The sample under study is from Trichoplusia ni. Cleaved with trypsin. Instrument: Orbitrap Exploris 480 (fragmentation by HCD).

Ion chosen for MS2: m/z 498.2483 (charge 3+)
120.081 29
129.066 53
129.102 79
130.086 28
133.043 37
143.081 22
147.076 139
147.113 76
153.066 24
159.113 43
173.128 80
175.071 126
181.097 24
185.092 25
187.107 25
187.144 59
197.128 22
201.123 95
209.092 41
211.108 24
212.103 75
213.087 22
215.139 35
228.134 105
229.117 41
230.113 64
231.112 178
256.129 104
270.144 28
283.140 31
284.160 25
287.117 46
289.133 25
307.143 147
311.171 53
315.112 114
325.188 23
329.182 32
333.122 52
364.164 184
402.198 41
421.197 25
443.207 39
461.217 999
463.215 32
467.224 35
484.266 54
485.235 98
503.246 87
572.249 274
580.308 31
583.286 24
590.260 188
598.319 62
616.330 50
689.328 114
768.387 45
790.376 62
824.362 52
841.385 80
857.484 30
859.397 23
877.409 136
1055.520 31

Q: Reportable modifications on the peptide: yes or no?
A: Modified: yes (carbamidomethylation on C13).

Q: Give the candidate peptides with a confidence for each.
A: SSVQTLSTVEPGC[Carbamidomethyl]K - 99%

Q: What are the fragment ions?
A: y1-H2O = 129.102; y1-NH3 = 130.086; immonium C(cam) = 133.043; a2 = 147.076; y1 = 147.113; internal SV-CO = 159.113; internal LS-CO = 173.128; b2 = 175.071; internal SV = 187.107; internal TL-CO = 187.144; internal TL-H2O = 197.128; internal LS = 201.123; internal VE-H2O = 211.108; internal QT-H2O = 212.103; internal TL = 215.139; internal VQ = 228.134; internal VE = 229.117; internal QT = 230.113; y4^2 = 231.112; b3-H2O = 256.129; y5-NH3^2 = 287.117; y2-H2O = 289.133; y2 = 307.143; internal VQT-H2O = 311.171; internal PGC[Carbamidomethyl] = 315.112; internal VQT = 329.182; y3 = 364.164; b4 = 402.198; y4-H2O = 443.207; y4 = 461.217; b5-H2O = 485.235; b5 = 503.246; y5-H2O = 572.249; y5 = 590.260; b6-H2O = 598.319; b6 = 616.330; y6 = 689.328; y7 = 790.376; y8-H2O = 859.397; y8 = 877.409

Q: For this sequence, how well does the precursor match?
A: Calculated m/z: 498.2486; error: -0.6 ppm.

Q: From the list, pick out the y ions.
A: y1, y2, y3, y4, y5, y6, y7 and y8.

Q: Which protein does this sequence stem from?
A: Ankyrin repeat domain-containing protein 17 isoform X1 (LOC113496677, A0A7E5VUF2), residues 1898 to 1911.

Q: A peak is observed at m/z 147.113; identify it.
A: The annotation at m/z 147.113 is y1, which stands for the last residue (K), charge 1+.